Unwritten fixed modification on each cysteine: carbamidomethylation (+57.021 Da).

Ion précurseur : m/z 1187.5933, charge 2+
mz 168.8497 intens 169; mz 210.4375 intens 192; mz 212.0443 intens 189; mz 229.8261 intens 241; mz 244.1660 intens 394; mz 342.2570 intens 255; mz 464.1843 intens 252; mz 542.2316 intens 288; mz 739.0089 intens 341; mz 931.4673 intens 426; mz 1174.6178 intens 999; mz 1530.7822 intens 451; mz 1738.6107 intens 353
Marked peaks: 244.1660 (y(2)), 1174.6178 (y(10)), 1530.7822 (y(13))
Proposed peptides:
- NLGGIEEMNEIPDMIFIVDPK, weak

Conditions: Organisms in this study: Anaerostipes caccae and Pseudoramibacter alactolyticus. Experimental condition: material: cells; time: mid-exponential phase. Peptides were generated by digestion with trypsin. Fragmentation by HCD; spectra measured on Q Exactive.